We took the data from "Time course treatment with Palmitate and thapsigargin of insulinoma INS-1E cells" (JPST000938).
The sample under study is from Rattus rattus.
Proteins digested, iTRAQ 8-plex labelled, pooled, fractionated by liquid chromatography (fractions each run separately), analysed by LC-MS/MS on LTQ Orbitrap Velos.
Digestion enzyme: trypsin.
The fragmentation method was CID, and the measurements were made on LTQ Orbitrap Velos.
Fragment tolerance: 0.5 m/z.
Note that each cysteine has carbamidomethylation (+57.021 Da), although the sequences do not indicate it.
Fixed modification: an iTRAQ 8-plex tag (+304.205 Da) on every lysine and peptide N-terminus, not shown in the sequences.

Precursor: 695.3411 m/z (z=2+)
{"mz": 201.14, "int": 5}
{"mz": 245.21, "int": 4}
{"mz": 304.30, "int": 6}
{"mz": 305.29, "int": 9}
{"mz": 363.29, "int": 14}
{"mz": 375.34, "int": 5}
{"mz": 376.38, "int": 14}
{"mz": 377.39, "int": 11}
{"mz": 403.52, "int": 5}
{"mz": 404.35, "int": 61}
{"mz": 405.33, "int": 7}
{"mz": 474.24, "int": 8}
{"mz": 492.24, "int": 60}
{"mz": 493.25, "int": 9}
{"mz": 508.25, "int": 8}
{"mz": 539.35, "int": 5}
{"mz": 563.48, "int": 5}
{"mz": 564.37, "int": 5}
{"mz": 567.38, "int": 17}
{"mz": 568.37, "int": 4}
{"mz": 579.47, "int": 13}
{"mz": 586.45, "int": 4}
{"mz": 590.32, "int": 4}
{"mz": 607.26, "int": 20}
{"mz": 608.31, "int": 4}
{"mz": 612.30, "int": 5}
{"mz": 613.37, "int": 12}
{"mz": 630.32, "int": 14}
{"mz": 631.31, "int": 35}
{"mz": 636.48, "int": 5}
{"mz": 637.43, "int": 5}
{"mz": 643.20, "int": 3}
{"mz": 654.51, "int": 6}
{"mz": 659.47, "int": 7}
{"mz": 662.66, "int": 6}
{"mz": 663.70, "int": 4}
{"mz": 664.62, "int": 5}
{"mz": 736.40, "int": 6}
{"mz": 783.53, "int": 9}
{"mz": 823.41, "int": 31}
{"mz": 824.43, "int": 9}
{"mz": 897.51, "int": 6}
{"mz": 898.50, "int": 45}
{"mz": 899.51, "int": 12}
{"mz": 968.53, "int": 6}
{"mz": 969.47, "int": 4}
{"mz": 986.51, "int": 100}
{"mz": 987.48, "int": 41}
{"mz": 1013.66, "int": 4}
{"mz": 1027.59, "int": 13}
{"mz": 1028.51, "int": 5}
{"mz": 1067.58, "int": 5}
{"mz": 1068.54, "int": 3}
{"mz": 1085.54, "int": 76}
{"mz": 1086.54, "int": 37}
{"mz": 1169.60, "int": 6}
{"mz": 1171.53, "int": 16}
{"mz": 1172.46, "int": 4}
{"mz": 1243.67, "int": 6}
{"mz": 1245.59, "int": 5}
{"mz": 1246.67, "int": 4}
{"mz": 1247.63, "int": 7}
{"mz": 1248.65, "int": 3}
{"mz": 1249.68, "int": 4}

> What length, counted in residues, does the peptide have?
Number of residues: 9.

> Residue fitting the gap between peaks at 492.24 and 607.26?
The spacing of 115.02 matches aspartate (D), whose residue mass is 115.03.

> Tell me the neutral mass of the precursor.
It is 1388.668 Da, since (m/z − 1.00728) × 2 gives that value.

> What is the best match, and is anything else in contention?
VYSEDETSR
Match probability: 99%

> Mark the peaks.
245.21: y2-NH3+ | 304.30: y5++ | 363.29: y3+ | 376.38: a1+ | 404.35: b1+ | 405.33: b1+ M+1 | 474.24: y4-H2O+ | 492.24: y4+ | 493.25: y4+ M+1 | 539.35: a2+ | 567.38: b2+ | 568.37: b2+ M+1 | 590.32: y5-NH3+ | 607.26: y5+ | 608.31: y5+ M+1 | 636.48: b3-H2O+ | 654.51: b3+ | 736.40: y6+ | 783.53: b4+ | 823.41: y7+ | 824.43: y7+ M+1 | 898.50: b5+ | 899.51: b5+ M+1 | 968.53: y8-H2O+ | 986.51: y8+ | 987.48: y8+ M+1 | 1027.59: b6+ | 1028.51: b6+ M+1

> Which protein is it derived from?
Growth factor receptor-bound protein 14 (Grb14, O88900, Rattus norvegicus), residues 110 to 118.

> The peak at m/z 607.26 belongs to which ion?
Assignment for m/z 607.26: y5+, i.e. the last 5 residues (DETSR), charge 1+.

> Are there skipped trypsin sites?
The peptide contains none.

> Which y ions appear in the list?
y3, y4, y5, y6, y7 and y8.